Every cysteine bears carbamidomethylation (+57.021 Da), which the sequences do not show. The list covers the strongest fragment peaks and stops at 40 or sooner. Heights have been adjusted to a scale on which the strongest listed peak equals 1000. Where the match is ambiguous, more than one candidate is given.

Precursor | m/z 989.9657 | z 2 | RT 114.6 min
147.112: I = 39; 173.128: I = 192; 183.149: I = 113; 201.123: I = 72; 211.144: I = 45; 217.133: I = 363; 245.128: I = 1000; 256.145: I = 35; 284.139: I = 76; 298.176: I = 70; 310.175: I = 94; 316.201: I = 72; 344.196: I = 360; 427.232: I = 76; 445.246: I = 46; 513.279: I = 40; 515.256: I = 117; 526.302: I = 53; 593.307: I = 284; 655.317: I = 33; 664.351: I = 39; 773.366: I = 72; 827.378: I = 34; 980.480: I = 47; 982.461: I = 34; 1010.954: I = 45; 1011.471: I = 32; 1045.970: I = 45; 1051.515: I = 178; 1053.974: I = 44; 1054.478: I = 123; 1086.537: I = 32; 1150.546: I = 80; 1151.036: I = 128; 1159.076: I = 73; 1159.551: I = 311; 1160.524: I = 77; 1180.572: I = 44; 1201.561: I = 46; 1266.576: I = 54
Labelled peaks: 515.256 y4 | 1086.537 y9 | 1201.561 y10 +D
Call: DSSVLEFDSIEEIPNER, low, 60%
Precursor neutral mass: 1977.917 Da

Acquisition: Enzyme used for proteolysis: trypsin. The experiment used HCD for fragmentation.